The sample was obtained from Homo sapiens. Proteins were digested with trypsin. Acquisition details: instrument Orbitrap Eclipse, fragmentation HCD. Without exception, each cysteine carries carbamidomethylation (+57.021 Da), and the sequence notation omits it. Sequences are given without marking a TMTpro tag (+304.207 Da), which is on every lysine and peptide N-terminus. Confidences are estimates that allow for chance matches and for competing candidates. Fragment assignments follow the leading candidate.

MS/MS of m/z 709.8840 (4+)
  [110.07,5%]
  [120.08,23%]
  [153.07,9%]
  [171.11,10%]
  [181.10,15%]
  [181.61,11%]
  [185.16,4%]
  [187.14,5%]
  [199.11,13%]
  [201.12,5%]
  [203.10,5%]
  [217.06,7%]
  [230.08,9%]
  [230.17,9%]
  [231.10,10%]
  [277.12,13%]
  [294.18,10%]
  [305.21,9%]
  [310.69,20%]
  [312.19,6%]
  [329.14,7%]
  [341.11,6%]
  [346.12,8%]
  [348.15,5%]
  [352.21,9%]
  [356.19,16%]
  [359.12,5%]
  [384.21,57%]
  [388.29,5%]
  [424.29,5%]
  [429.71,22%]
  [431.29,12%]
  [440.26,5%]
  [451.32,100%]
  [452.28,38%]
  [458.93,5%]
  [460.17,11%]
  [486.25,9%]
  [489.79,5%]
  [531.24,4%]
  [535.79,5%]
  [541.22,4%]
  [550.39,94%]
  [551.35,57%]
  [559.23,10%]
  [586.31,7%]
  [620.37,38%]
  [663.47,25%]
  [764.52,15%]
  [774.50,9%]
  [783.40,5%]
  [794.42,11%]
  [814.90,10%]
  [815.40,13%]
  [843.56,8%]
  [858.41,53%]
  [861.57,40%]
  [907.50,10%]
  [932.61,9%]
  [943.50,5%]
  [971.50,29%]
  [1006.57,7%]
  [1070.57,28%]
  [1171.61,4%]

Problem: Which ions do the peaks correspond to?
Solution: 120.08 imm. F; 171.11 internal-PT-CO; 181.10 internal-PT-H2O; 199.11 internal-PT; 201.12 internal-VT; 203.10 internal-TE-CO; 230.08 internal-DN; 231.10 internal-TE; 277.12 internal-FE; 294.18 internal-PTI-H2O; 305.21 intact tag; 312.19 internal-PTI; 329.14 internal-DNV; 341.11 internal-EDN-H2O; 346.12 internal-TED; 348.15 internal-FEA; 359.12 internal-EDN; 424.29 a1; 431.29 y5²⁺; 451.32 y1; 452.28 b1; 460.17 internal-TEDN; 550.39 y2; 551.35 b2; 663.47 y3; 764.52 y4; 794.42 b4-CH4SO; 843.56 y5-H2O; 858.41 b4; 861.57 y5; 907.50 b5-CH4SO; 932.61 y6; 943.50 a5; 971.50 b5; 1006.57 b6-CH4SO; 1070.57 b6; 1171.61 b7

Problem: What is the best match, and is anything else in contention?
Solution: FVCM(ox)LVTEDNVFEAPTIVK
Reliability: very high

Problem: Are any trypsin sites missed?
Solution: Zero.